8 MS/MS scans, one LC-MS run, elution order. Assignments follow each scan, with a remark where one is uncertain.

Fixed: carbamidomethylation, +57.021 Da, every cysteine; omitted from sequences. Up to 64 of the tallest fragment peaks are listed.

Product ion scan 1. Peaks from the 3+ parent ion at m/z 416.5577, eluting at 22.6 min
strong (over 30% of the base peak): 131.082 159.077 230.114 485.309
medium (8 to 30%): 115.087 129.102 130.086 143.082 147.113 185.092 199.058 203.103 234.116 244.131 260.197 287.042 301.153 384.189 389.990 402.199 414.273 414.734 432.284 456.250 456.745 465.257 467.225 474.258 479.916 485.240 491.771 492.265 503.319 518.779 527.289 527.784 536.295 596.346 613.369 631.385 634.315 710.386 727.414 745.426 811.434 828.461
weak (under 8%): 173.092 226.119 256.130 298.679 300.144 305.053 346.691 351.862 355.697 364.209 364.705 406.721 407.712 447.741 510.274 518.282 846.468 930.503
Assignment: SAAATTNQATALK, confident, 99%
Molecular formula: C51H90N16O20 | Calculated mass: 1246.6517 Da | Precursor error: -0.4 ppm
Ions assigned: 115.087 is int AA-28 | 129.102 is y1-18 | 130.086 is y1-17 | 131.082 is a2 | 143.082 is int AA | 147.113 is y1 | 159.077 is b2 | 173.092 is int AT | 185.092 is int TT-18 | 203.103 is int TT | 226.119 is int AAT-18 | 230.114 is b3 | 244.131 is int AAT | 260.197 is y2 | 301.153 is b4 | 364.209 is y7-18^2 | 364.705 is y7-17^2 | 384.189 is b5-18 | 402.199 is b5 | 414.273 is y4-18 | 414.734 is y8-18^2 | 432.284 is y4 | 465.257 is y9-18^2 | 474.258 is y9^2 | 485.240 is b6-18 | 485.309 is y5-18 | 503.319 is y5 | 536.295 is y11-18^2 | 613.369 is y6-18 | 631.385 is y6 | 727.414 is y7-18 | 745.426 is y7 | 828.461 is y8-18 | 846.468 is y8 | 930.503 is y9-17

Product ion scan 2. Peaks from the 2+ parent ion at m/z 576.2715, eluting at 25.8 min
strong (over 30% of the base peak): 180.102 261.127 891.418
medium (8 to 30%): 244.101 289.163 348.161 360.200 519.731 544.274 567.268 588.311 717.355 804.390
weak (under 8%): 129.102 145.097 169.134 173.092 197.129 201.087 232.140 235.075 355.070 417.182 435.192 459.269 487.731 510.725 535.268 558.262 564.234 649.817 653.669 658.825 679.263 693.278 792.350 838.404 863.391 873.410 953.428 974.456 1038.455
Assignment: IM(ox)SSEEVAGGR, confident, 99%
Molecular formula: C45H78N14O19S | Calculated mass: 1150.5288 Da | Precursor error: -0.3 ppm
Ions assigned: 197.129 is b2-64 | 232.140 is y2 | 235.075 is int M(ox)S | 261.127 is b2 | 289.163 is y3 | 348.161 is b3 | 360.200 is y4 | 417.182 is b4-18 | 435.192 is b4 | 459.269 is y5 | 487.731 is y10-64^2 | 510.725 is y10-18^2 | 519.731 is y10^2 | 544.274 is p-64^2 | 564.234 is b5 | 567.268 is p-18^2 | 588.311 is y6 | 693.278 is b6 | 717.355 is y7 | 792.350 is b7 | 804.390 is y8 | 863.391 is b8 | 873.410 is y9-18 | 891.418 is y9 | 974.456 is y10-64 | 1038.455 is y10

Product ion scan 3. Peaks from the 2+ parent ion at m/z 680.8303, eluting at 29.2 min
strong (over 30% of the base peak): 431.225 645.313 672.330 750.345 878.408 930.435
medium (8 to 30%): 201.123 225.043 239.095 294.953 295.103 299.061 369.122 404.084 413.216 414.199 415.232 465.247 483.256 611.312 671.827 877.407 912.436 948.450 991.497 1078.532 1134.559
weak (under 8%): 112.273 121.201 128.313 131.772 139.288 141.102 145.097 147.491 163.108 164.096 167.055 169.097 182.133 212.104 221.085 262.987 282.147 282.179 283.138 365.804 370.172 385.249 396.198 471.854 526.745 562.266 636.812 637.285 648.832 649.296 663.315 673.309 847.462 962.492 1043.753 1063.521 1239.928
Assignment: APNSLQTSM(ox)PGNK, likely, 80%; APNSLQTSMP(ox)GNK, unlikely, 20%
The site of the modification is ambiguous.
Ions assigned, taking the likeliest candidate: 141.102 is a2 | 169.097 is b2 | 283.138 is b3 | 370.172 is b4 | 415.232 is y4 | 465.247 is b5-18 | 483.256 is b5 | 562.266 is y5 | 611.312 is b6 | 645.313 is y12^2 | 648.832 is p-64^2 | 649.296 is y6 | 671.827 is p-18^2 | 672.330 is p-17^2 | 750.345 is y7 | 878.408 is y8 | 991.497 is y9 | 1078.532 is y10

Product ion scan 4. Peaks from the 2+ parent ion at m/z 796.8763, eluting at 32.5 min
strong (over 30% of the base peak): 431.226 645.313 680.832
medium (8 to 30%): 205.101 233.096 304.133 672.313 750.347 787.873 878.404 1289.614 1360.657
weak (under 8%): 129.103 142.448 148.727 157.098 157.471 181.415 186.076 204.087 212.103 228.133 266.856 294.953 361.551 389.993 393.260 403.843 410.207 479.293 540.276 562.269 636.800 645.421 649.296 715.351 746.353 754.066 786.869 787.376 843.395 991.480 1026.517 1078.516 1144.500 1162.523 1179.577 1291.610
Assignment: TMAPNSLQTSM(ox)PGNK, likely, 80%; TMAPNSLQTSMP(ox)GNK, unlikely, 20%
The site of the modification is ambiguous.
Ions assigned, taking the likeliest candidate: 129.103 is y1-18 | 205.101 is a2 | 212.103 is int PN | 233.096 is b2 | 304.133 is b3 | 540.276 is int PNSLQ | 562.269 is y5 | 636.800 is y12-17^2 | 645.313 is y12^2 | 649.296 is y6 | 672.313 is y13-17^2 | 680.832 is y13^2 | 715.351 is b7 | 746.353 is y14^2 | 750.347 is y7 | 787.873 is p-18^2 | 843.395 is b8 | 878.404 is y8 | 991.480 is y9 | 1078.516 is y10 | 1289.614 is y12 | 1360.657 is y13

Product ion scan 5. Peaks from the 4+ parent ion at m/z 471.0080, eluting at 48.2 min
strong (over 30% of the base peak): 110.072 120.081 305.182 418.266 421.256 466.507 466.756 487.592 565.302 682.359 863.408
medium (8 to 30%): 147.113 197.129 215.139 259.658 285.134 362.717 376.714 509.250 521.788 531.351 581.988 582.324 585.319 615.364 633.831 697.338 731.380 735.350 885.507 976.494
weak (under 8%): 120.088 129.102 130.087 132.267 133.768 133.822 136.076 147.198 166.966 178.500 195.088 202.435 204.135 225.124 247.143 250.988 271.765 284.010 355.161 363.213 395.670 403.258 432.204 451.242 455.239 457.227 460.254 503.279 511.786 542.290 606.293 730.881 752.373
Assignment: HGLLPPHSSLPWMRPR, probable, 90%
Molecular formula: C86H133N27O19S | Calculated mass: 1879.9992 Da | Precursor error: +2.0 ppm
Ions assigned: 110.072 is H immonium | 195.088 is b2 | 259.658 is b5^2 | 376.714 is b7^2 | 421.256 is b4 | 455.239 is y11^3 | 466.507 is p-18^4 | 466.756 is p-17^4 | 487.592 is y12^3 | 521.788 is y8^2 | 542.290 is y4-17 | 565.302 is y9^2 | 581.988 is y15^3 | 615.364 is b6 | 633.831 is y10^2 | 682.359 is y11^2 | 730.881 is y12^2 | 731.380 is y12^2 M+1

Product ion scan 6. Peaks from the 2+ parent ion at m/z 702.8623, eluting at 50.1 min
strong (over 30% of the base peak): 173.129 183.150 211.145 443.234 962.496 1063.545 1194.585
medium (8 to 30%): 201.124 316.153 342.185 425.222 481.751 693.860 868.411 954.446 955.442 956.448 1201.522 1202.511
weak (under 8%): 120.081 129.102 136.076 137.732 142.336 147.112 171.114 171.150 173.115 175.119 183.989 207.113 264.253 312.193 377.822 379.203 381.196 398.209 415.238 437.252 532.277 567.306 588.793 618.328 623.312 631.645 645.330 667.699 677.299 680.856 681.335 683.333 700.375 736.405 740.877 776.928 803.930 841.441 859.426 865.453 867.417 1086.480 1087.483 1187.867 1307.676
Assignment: PLMTPELADVYR, confident, 99%
Molecular formula: C63H101N15O19S | Calculated mass: 1403.7119 Da | Precursor error: -1.3 ppm
Ions assigned: 136.076 is Y immonium | 175.119 is y1 | 183.150 is a2 | 211.145 is b2 | 342.185 is b3 | 415.238 is a4 | 425.222 is b4-18 | 437.252 is y3 | 443.234 is b4 | 481.751 is y8^2 | 532.277 is y9^2 | 588.793 is y10-18^2 | 623.312 is y5 | 645.330 is y11-18^2 | 693.860 is p-18^2 | 736.405 is y6 | 865.453 is y7 | 962.496 is y8 | 1063.545 is y9 | 1194.585 is y10 | 1307.676 is y11

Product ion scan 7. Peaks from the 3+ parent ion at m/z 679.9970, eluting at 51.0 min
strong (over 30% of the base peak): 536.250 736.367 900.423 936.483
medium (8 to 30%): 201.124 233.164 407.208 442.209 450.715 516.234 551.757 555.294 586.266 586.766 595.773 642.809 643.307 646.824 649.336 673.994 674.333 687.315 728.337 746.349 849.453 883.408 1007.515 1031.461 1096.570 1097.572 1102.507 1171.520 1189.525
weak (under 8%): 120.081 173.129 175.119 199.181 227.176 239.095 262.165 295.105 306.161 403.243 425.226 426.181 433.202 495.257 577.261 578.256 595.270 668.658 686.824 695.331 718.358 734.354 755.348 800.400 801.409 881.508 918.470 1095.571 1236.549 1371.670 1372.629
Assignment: FPQQSGTPGMASLSLETMR, confident, 98%
Molecular formula: C86H140N24O29S2 | Calculated mass: 2036.9659 Da | Precursor error: +1.6 ppm
Ions assigned: 120.081 is F immonium | 173.129 is int SL-28 | 175.119 is y1 | 201.124 is int SL | 306.161 is y2 | 407.208 is y3 | 425.226 is y7^2 | 495.257 is y9-18^2 | 536.250 is y4 | 646.824 is y12^2 | 649.336 is y5 | 673.994 is p-18^3 | 674.333 is p-18^3 M+1 | 718.358 is y6-18 | 728.337 is b7-18 | 736.367 is y6 | 746.349 is b7 | 849.453 is y7 | 900.423 is b9 | 918.470 is y8-18 | 936.483 is y8 | 1007.515 is y9 | 1031.461 is b10 | 1102.507 is b11 | 1171.520 is b12-18 | 1189.525 is b12 | 1372.629 is b14-17

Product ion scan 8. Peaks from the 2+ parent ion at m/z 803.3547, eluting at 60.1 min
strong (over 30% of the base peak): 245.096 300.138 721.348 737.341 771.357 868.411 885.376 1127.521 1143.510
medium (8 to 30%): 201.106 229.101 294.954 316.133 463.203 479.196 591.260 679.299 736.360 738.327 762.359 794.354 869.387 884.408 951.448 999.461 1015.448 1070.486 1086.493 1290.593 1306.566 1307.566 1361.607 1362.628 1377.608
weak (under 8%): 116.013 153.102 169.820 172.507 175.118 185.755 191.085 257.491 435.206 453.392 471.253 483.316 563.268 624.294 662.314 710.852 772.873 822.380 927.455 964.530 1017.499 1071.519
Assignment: PMAYGAM(ox)FPGFGGMR, confident, 98%
Molecular formula: C72H104N18O18S3 | Calculated mass: 1604.6938 Da | Precursor error: +0.6 ppm
Ions assigned: 175.118 is y1 | 201.106 is a2 | 229.101 is b2 | 300.138 is b3 | 435.206 is a4 | 463.203 is b4 | 563.268 is a6 | 591.260 is b6 | 624.294 is y6 | 721.348 is y7 | 771.357 is p-64^2 | 794.354 is p-18^2 | 868.411 is y8 | 885.376 is b8 | 951.448 is y9-64 | 1015.448 is y9 | 1086.493 is y10 | 1143.510 is y11 | 1306.566 is y12 | 1307.566 is y12 M+1 | 1377.608 is y13

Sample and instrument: organism=Homo sapiens. MS/MS fragmentation: HCD.